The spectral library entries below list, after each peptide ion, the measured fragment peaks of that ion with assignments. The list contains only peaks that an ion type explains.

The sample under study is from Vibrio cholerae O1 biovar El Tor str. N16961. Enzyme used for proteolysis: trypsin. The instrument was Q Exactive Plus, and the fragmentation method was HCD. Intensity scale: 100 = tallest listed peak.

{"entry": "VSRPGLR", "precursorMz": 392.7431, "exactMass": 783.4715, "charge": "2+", "mz": [112.087,155.081,157.108,158.092,159.112,169.097,175.119,187.107,291.179,299.692,315.212,326.183,343.208,345.220,383.737,425.251,442.276,497.285,581.350,582.371,592.358,610.367,668.384], "h": [18,2,5,15,8,3,100,9,2,2,4,5,27,2,34,9,73,8,16,32,4,26,72], "ion": ["imm(R-NH3)","int PG","y1-H2O+","y1-NH3+","a2+","b2-H2O+","y1+","b2+","y5-NH3++","y5++","a3+","b3-NH3+","b3+","y3+","precursor-H2O++","y4-NH3+","y4+","b5+","y5-NH3+","a6+","b6-H2O+","b6+","y6-NH3+"]}
Estimated confidence: secure

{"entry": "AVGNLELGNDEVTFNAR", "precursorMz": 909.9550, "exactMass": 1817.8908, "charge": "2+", "mz": [120.080,143.117,171.112,172.071,175.118,183.112,200.137,201.122,215.138,228.133,243.132,246.155,271.140,285.154,325.150,339.164,342.176,343.173,357.174,360.197,384.221,414.196,427.262,438.231,455.259,507.265,556.308,566.289,567.275,584.299,608.311,680.360,697.380,707.381,836.423,951.449,1065.490,1104.499,1105.492,1122.513,1218.576,1235.597,1364.637,1477.721,1478.716], "h": [3,20,18,12,12,3,5,3,3,12,9,16,6,14,5,8,14,8,6,12,4,6,10,12,15,12,4,4,14,7,31,7,3,12,22,15,21,4,7,100,6,67,43,7,9], "ion": ["imm(F)","a2+","b2+","int GN","y1+","int VT-H2O","a3+","int VT","int LE-CO","b3+","int LE","y2+","int VGN","int GNL","b4-NH3+","int NLE-H2O","b4+","y3-NH3+","int NLE","y3+","int VGNL","int GNLE","a5+","b5-NH3+","b5+","y4+","a6+","b6-H2O+","b6-NH3+","b6+","y5+","b7-NH3+","b7+","y6+","y7+","y8+","y9+","y10-H2O+","y10-NH3+","y10+","y11-NH3+","y11+","y12+","y13+","y13+ iso1"]}
Estimated confidence: secure